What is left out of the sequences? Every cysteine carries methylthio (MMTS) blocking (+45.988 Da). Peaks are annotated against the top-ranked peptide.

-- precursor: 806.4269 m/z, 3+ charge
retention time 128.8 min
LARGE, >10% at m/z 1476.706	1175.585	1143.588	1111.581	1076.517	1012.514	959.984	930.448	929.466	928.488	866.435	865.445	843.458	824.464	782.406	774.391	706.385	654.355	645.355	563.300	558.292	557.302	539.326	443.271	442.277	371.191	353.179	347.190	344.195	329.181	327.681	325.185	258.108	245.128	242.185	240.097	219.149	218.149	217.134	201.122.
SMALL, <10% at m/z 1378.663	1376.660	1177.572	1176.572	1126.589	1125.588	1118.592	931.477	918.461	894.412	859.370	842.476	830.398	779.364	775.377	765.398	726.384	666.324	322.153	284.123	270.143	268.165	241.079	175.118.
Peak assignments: 218.149 = y2 +AK | 347.190 = y3 +E | 645.355 = y6 +NAI | 782.406 = y7 +H | 1076.517 = y9 +FM(ox) | 1175.585 = y10 +V | 1476.706 = y13 +DSV | 959.984 = y17^2 | 258.108 = b2 +EQ | 371.191 = b3 +L | 842.476 = b7 | 1143.588 = b10 +VDS | 201.122 = y2-NH3 | 329.181 = y3-H2O | 865.445 = y8-CH4SO | 1012.514 = y9-CH4SO | 1111.581 = y10-CH4SO | 240.097 = b2-H2O | 241.079 = b2-NH3 | 353.179 = b3-H2O | 726.384 = b6-NH3 | 824.464 = b7-H2O | 1125.588 = b10-H2O | 1126.589 = b10-NH3 | 563.300 = b10-H2O^2 | 217.134 = internal-PF-CO | 242.185 = internal-LK | 245.128 = internal-PF | 344.195 = internal-PFV | 558.292 = internal-PFVVD
Best candidate: EQLKPFVVDSVVFM(ox)HNAIEAK
Estimated confidence: 0.90
Molecular formula: C110H173N27O32S; Calculated mass: 2416.2461 Da; Precursor error: +5.3 ppm; Explained intensity: 62%

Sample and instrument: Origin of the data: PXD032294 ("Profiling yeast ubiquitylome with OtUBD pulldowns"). This sample is of Saccharomyces cerevisiae origin. Experimental condition: material: whole cell lysate, affinity pulldown eluate; medium: YPD; time: mid-exponential phase. Proteolytic enzyme: trypsin. The data come from Q Exactive.